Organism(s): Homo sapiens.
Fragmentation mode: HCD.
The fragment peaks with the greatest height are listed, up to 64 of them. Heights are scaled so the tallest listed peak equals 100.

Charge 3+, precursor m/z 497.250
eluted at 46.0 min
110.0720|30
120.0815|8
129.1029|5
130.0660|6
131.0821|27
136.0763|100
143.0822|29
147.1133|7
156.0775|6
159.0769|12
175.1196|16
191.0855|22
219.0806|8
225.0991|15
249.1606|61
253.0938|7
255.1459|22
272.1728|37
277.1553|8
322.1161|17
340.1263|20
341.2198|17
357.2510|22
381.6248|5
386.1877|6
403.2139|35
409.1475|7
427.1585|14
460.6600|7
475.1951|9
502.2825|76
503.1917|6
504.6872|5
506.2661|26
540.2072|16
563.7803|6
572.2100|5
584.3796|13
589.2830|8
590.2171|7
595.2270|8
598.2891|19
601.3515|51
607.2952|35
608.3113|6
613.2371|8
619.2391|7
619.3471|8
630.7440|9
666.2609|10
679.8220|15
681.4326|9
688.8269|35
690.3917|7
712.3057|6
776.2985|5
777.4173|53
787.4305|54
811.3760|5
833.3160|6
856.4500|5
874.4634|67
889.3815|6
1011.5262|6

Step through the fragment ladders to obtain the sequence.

Converting the precursor at m/z 497.250 (3+) to neutral mass gives 1488.728 Da.

y-ion series, C-terminus onward, starting at 19.018 (water plus a proton):
y1 175.1196: +156.1018 = R
y2 272.1728: +97.0532 = P
y3 403.2139: +131.0411 = M
y4 502.2825: +99.0686 = V
y5 601.3515: +99.0690 = V
y6 787.4305: +186.0790 = W
y7 874.4634: +87.0329 = S
y8 1011.5262: +137.0628 = H
Delta mass, final y ion to intact peptide (MH+): 478.21 = a gap, not read here

b series (read from the N-terminus; start 1.007, a proton):
b2 277.1553: +276.1480 = perhaps L/I + Y (order unknown)
b ion 889.3815: +612.2262 = a gap, not read here

b 277.1553 plus y 1011.5262 differs from the neutral mass plus two protons by 202.06 = perhaps A + M, or D + S (order unknown)

So far the sequence reads (276.1480 Da)(202.06 Da)HSWVVMPR, with masses in place of the unread parts.

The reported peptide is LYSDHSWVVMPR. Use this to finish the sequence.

276.1480 Da is LY, whose residues add up to 276.147.
202.06 Da is SD, whose residues add up to 202.059.
Calculated mass 1488.718 Da; observed 1488.728 Da.

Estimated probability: 0.99
Peak identities:
ion	m/z
immonium H	110.07
immonium Y	136.08
y1	175.12
int HS	225.10
a2	249.16
int DH	253.09
y2-NH3	255.15
y2	272.17
b2	277.16
int SDH-H2O	322.12
int SDH	340.13
y3-NH3	386.19
y3	403.21
int SDHS	427.16
y4	502.28
int YSDH	503.19
y8^2	506.27
y9^2	563.78
y10-H2O^2	598.29
y5	601.35
y10^2	607.30
y11-H2O^2	679.82
y11^2	688.83
y6	787.43
y7-H2O	856.45
y7	874.46
b7	889.38
y8	1011.53